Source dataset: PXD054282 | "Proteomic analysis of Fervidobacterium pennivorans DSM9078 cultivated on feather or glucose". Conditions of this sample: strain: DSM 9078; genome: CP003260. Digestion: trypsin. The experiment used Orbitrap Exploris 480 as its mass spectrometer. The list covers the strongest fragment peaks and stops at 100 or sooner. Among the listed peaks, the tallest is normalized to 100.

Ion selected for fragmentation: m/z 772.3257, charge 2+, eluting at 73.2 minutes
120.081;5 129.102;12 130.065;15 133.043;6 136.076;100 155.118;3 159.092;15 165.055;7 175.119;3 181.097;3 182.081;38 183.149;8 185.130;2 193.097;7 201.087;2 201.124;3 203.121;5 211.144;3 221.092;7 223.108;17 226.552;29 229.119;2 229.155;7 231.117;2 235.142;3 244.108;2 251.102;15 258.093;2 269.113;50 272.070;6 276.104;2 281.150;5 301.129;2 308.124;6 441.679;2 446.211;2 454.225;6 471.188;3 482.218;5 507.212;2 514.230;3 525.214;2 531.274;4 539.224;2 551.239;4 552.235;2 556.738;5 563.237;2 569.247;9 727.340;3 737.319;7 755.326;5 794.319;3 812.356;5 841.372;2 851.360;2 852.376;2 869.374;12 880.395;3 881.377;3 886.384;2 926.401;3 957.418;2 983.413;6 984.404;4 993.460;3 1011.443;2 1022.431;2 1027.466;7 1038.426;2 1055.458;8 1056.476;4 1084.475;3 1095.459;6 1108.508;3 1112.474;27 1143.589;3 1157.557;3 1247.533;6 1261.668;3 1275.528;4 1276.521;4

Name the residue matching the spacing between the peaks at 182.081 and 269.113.
Observed difference: 87.032. Matching residue: serine (S). Residue mass: 87.032.

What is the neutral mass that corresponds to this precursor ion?
1542.637 Da. Working: subtract the proton mass 1.00728 from the m/z, then multiply by 2.

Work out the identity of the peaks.
182.081 [y1 +Y]; 269.113 [y2 +S]; 231.117 [b2 +VM]; 482.218 [b4 +NH]; 569.247 [b5 +S]; 755.326 [b6 +W]; 812.356 [b7 +G]; 869.374 [b8 +G]; 1055.458 [b9 +W]; 1112.474 [b10 +G]; 556.738 [b10^2+]; 1275.528 [b11 +Y]; 251.102 [y2-H2O]; 471.188 [y4-H2O]; 551.239 [b5-H2O]; 737.319 [b6-H2O]; 851.360 [b8-H2O]; 1038.426 [b9-NH3]; 1095.459 [b10-NH3]; 203.121 [a2]; 454.225 [a4]; 1084.475 [a10]; 193.097 [int GY-CO]; 221.092 [int GY]; 244.108 [int WG]; 301.129 [int WGG]; 308.124 [int GYS]; 136.076 [imm Y]; 159.092 [imm W]; 1276.521 [b11 isotope]

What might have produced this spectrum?
1) VMNHSWGGWGYSY: firm, 99%

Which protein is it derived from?
Fervidolysin (fls, Q93LQ6), residues 291 to 303; it is shared, with other genes numbering 4.

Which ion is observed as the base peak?
You are looking at imm Y at m/z 136.076, which corresponds to the immonium ion of tyrosine.

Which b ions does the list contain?
b2, b4, b5, b6, b7, b8, b9, b10 and b11.

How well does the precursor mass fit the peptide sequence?
Compared with the calculated m/z (772.3248), the error amounts to +1.2 ppm.